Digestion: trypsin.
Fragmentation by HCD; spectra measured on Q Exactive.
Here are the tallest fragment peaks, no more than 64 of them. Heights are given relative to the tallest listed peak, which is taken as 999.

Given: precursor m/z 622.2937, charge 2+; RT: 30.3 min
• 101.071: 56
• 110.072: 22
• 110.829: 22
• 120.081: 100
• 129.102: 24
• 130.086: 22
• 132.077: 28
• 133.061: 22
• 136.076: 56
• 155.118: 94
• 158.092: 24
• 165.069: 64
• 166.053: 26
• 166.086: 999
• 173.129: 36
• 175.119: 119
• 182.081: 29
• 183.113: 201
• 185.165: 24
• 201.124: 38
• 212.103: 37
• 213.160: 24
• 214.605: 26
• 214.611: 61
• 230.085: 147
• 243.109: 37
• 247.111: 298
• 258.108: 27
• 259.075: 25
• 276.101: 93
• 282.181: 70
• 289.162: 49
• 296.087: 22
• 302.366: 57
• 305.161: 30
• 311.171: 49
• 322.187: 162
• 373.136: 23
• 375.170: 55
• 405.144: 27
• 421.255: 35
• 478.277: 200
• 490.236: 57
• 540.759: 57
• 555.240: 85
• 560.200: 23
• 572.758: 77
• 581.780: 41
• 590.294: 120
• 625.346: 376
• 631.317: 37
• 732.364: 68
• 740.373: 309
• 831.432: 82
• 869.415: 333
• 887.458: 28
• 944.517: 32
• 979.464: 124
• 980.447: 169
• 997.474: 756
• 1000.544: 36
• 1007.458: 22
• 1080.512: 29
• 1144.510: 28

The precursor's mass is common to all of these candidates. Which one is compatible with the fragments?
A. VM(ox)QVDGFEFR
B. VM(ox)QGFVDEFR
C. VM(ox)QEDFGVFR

The answer is C.

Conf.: very high, 99%
Peak assignments: 175.119 y1 | 322.187 y2 | 421.255 y3 | 478.277 y4 | 625.346 y5 | 740.373 y6 | 869.415 y7 | 997.474 y8 | 1144.510 y9 | 572.758 y9 2+ | 247.111 b2 | 375.170 b3 | 158.092 y1-NH3 | 305.161 y2-NH3 | 979.464 y8-H2O | 980.447 y8-NH3 | 490.236 y8-H2O 2+ | 1080.512 y9-CH4SO | 540.759 y9-CH4SO 2+ | 183.113 b2-CH4SO | 311.171 b3-CH4SO | 555.240 b5-CH4SO | 590.294 precursor-CH4SO 2+ | 258.108 internal-QE | 276.101 internal-M(ox)Q | 373.136 internal-QED | 405.144 internal-M(ox)QE | 101.071 imm Q | 120.081 imm F